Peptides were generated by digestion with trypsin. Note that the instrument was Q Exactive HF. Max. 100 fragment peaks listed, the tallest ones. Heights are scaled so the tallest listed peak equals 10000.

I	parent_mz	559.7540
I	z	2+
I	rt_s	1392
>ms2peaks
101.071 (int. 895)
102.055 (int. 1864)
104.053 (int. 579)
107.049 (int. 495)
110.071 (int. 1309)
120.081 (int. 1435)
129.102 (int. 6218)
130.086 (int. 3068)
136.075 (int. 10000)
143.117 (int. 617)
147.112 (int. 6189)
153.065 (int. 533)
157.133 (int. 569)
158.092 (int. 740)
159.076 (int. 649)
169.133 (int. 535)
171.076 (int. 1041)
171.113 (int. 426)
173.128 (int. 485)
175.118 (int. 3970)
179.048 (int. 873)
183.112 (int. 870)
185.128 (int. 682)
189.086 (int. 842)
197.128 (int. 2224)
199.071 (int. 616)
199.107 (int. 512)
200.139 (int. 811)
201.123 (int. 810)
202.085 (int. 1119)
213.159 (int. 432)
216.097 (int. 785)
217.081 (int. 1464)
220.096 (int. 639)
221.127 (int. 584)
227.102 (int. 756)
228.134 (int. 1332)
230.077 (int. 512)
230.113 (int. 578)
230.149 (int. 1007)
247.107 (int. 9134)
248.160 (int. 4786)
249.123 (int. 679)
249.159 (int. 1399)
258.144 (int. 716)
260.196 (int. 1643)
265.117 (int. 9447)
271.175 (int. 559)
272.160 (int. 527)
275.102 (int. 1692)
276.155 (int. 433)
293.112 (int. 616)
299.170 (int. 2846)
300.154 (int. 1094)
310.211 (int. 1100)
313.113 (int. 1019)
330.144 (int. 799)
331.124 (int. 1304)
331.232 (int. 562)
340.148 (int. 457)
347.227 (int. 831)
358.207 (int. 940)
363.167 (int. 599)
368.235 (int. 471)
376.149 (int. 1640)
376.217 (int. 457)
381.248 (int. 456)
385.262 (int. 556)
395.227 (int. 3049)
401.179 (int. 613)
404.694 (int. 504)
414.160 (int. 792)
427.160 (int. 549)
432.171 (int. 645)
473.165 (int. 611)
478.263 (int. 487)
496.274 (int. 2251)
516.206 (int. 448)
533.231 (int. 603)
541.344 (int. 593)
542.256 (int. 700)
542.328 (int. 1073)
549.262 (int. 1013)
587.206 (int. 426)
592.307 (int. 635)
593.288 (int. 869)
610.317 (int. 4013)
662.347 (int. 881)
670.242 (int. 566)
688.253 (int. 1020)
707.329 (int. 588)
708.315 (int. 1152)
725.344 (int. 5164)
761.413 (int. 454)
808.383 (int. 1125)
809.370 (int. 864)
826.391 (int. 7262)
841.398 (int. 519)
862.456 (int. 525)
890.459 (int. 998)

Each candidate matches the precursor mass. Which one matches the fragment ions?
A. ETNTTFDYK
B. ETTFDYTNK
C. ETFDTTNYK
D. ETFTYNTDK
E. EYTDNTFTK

Option E. Count the b and y ions that match: 1 for A, 1 for B, 1 for C, 1 for D and 8 for E.

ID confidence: 0.99
Matched peaks:
| m/z | ion |
|---|---|
| 136.075 | Imm-Y |
| 265.117 | a2 |
| 826.391 | y7 |
| 129.102 | y1-18 |
| 147.112 | y1 |
| 725.344 | y6 |
| 248.160 | y2 |
| 610.317 | y5 |
| 130.086 | y1-17 |
| 395.227 | y3 |
| 496.274 | y4 |
| 102.055 | a1 |
| 275.102 | b2-18 |
| 376.149 | b3-18 |
| 217.081 | TD internal |
| 120.081 | Imm-F |
| 331.124 | TDN internal |
| 708.315 | y6-17 |
| 808.383 | y7-18 |
| 313.113 | TDN-18 internal |
| 230.149 | y2-18 |
| 593.288 | y5-17 |
| 809.370 | y7-17 |
| 189.086 | TD-28 internal |
| 216.097 | NT internal |
| 249.123 | TF internal |
| 432.171 | TDNT internal |
| 592.307 | y5-18 |
| 199.071 | TD-18 internal |
| 293.112 | b2 |
| 363.167 | NTF internal |
| 707.329 | y6-18 |
| 221.127 | TF-28 internal |
| 230.077 | DN internal |
| 404.694 | y7-18^2+ |
| 478.263 | y4-18 |